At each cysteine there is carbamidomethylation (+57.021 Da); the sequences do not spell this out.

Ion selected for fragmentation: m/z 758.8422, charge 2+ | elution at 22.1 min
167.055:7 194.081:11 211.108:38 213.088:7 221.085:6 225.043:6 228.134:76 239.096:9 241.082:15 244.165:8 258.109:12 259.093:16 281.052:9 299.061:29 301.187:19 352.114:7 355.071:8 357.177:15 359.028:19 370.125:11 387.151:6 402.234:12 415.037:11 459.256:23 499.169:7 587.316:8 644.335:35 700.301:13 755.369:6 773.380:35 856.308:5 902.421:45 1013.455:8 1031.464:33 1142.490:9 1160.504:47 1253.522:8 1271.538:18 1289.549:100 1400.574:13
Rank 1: VQEEEEEGQGTGPK (0.99)
Mods: none; Molecular formula: C61H97N17O28; Calculated monoisotopic mass: 1515.6689 Da; Error: +0.6 ppm; Explained intensity: 79%; Backbone bonds with an ion: 11 of 13; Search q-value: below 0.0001; Species: Entamoeba histolytica; Observed mass: 1515.670 Da; Residues the ladder does not order: V1-Q2, P13-K14
Fragment assignments: 211.108 (b2-NH3); 228.134 (b2); 241.082 (int. EE-H2O); 244.165 (y2); 258.109 (int. QE); 259.093 (int. EE); 301.187 (y3); 357.177 (b3); 387.151 (int. QEE); 402.234 (y4); 459.256 (y5); 587.316 (y6); 644.335 (y7); 700.301 (y13-H2O^2); 755.369 (y8-H2O); 773.380 (y8); 902.421 (y9); 1013.455 (y10-H2O); 1031.464 (y10); 1142.490 (y11-H2O); 1160.504 (y11); 1271.538 (y12-H2O); 1289.549 (y12); 1400.574 (y13-NH3)

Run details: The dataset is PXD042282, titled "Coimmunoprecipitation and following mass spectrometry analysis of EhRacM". Sample: Entamoeba histolytica HM-1:IMSS. The sample: strain: HM-1:IMSS; material: trophozoites; genotype: HA-EhRacM overexpression; treatment: DSP crosslinking; medium: BIS medium; extract: anti-HA co-immunoprecipitation eluate. Digest: trypsin. Analysis was carried out on Orbitrap Fusion Lumos.